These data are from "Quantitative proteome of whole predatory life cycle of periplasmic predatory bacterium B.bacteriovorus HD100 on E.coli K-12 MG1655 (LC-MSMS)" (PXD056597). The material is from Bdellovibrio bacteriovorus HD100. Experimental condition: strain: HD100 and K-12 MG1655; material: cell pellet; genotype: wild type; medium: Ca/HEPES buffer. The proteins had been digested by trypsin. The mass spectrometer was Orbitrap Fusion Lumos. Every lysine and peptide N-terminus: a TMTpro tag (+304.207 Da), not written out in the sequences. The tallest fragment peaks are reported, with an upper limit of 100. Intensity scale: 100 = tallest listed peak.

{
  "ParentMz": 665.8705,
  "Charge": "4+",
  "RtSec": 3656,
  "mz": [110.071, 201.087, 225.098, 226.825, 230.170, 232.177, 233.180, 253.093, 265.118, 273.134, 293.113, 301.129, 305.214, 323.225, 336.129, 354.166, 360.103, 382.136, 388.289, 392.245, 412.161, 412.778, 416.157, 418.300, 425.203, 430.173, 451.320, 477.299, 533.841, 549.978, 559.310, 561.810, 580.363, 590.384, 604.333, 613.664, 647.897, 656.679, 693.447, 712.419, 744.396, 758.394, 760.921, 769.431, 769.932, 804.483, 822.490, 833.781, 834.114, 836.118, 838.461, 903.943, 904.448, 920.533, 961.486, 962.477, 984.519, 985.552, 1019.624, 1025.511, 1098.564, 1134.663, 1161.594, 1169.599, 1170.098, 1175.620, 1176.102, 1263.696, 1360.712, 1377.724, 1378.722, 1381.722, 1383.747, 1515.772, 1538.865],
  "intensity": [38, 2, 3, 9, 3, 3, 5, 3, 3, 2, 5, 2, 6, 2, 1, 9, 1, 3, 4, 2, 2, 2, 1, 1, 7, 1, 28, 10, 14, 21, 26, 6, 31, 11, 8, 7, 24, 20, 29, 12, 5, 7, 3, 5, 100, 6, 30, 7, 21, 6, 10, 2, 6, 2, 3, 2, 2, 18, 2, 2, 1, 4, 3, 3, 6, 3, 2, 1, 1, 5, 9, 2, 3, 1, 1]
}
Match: SKEILDEDHYELEK [firm, 99%]
Modified residues: only the fixed ones | Formula: C100[13C]21H193N21[15N]6O38 | Theoretical neutral mass: 2659.4526 Da | Precursor error: +0.1 ppm | Explained intensity: 71% | Backbone bonds with an ion: 13 of 13 | Protein match: Lon protease 2 (lon2, Q6MGP8) | Observed mass: 2659.453 Da
Peak annotations:
imm(H) 110.071
int DH-CO 225.098
int DH 253.093
int YE-CO 265.118
int HY-CO 273.134
int YE 293.113
int HY 301.129
cleaved tag 305.214
int DED 360.103
int EDH 382.136
b1 392.245
int HYE-H2O 412.161
b2(2+) 412.778
int DHY 416.157
int HYE 430.173
y1 451.320
b3(2+) 477.299
b4(2+) 533.841
b9(3+) 559.310
y6(2+) 561.810
y2 580.363
b5(2+) 590.384
b10(3+) 613.664
b6(2+) 647.897
b11(3+) 656.679
y3 693.447
b7(2+) 712.419
b8-H2O(2+) 760.921
b8(2+) 769.932
y4-H2O 804.483
y4 822.490
b9(2+) 838.461
b11(2+) 984.519
y5 985.552
b8 1538.865